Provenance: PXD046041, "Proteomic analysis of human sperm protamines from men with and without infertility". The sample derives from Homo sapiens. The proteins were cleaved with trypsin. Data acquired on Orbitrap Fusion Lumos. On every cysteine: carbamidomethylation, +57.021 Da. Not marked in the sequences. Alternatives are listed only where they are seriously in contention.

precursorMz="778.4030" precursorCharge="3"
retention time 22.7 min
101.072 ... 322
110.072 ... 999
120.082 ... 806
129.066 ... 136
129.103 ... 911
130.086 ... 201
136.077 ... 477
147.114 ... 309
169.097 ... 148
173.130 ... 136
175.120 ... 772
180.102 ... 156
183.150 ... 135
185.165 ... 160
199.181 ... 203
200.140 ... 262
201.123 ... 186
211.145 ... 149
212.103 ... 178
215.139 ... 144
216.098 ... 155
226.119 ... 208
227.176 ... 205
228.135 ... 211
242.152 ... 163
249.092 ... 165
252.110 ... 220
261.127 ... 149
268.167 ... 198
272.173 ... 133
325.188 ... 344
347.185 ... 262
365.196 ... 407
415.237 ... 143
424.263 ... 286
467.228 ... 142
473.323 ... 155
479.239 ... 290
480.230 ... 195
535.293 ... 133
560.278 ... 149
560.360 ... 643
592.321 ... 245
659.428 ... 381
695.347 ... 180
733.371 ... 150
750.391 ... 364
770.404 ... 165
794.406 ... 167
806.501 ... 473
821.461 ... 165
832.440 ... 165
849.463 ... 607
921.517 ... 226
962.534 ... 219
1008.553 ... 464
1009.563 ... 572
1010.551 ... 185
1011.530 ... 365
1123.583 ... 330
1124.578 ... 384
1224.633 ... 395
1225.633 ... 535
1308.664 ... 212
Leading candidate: NLHNITGVLM[+15.9949]TDSDFVSAVKR
Chance of being right: 99%
Modified residues: oxidation on M10
Elemental formula: C100H165N29O33S
Backbone bonds with an ion: 17 of 20
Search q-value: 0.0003
Protein match: A-kinase anchor protein 4 (AKAP4, Q5JQC9)
Protein's organism: Homo sapiens
Interpreted peaks: y(1) at 175.120, y(4) at 473.323, y(5) at 560.360, y(6) at 659.428, y(7) at 806.501, y(8) at 921.517, y(9) at 1008.553, y(10) at 1123.583, y(11) at 1224.633, b(2) at 228.135, b(3) at 365.196, b(4) at 479.239, b(5) at 592.321, b(6)++ at 347.185, b(7) at 750.391, b(8) at 849.463, b(9) at 962.534, y(5)-NH3++ at 272.173, b(7)-NH3 at 733.371, b(8)-NH3 at 832.440, a(2) at 200.140, int. IT at 215.139, int. M[+15.9949]T at 249.092, int. HN at 252.110, int. LM[+15.9949] at 261.127, H immonium at 110.072, F immonium at 120.082, y(9) 13C at 1009.563, y(10) 13C at 1124.578, y(11) 13C at 1225.633